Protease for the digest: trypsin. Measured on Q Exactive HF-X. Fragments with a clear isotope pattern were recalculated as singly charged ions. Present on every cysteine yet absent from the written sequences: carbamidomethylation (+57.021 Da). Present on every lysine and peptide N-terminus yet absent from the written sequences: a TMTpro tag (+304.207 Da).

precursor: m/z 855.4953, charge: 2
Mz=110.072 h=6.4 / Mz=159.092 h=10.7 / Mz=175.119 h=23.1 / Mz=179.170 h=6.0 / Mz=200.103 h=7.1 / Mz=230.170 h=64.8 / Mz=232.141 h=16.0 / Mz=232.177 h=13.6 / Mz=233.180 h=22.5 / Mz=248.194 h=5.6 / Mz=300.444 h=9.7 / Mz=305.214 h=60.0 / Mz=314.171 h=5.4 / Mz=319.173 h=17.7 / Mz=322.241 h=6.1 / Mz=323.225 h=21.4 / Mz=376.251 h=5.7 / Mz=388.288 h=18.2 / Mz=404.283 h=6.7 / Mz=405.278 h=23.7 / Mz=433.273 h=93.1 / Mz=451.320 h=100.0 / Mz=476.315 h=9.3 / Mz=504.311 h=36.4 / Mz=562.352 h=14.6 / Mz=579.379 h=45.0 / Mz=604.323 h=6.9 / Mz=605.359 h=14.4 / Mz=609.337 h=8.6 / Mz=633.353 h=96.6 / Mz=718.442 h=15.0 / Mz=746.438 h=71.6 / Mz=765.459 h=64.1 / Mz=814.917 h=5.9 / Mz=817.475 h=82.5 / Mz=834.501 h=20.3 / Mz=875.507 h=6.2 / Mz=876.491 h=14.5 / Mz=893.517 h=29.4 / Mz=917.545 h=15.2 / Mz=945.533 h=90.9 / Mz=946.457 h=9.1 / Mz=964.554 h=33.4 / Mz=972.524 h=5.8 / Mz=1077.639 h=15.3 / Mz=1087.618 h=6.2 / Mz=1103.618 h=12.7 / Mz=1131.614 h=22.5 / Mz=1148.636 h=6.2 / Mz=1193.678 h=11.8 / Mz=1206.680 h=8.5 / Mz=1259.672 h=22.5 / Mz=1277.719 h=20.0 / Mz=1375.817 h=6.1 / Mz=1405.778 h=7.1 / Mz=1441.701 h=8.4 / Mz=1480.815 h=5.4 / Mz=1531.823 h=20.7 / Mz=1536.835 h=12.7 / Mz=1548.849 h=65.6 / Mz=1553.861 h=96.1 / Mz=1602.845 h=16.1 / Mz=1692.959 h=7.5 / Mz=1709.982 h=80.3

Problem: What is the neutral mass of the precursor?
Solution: The calculation (m/z − 1.00728) × 2 returns 1708.976 Da.

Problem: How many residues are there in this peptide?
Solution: Length: 9 residues.

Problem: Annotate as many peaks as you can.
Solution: {"451.320": "y1", "579.379": "y2", "765.459": "y3", "893.517": "y4", "964.554": "y5", "1077.639": "y6", "1206.680": "y7", "1277.719": "y8", "433.273": "b1", "504.311": "b2", "633.353": "b3", "746.438": "b4", "817.475": "b5", "945.533": "b6", "1131.614": "b7", "1259.672": "b8", "562.352": "y2-NH3", "875.507": "y4-H2O", "876.491": "y4-NH3", "405.278": "a1", "476.315": "a2", "605.359": "a3", "718.442": "a4", "1103.618": "a7", "1709.982": "precursor", "200.103": "int AQ", "314.171": "int AEL", "159.092": "W immonium", "305.214": "intact tag"}

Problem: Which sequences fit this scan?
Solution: QAELAQWQK (99%)

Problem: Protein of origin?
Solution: Cytochrome c oxidase assembly factor 3 homolog, mitochondrial (COA3, Q9Y2R0), residues 40 to 48.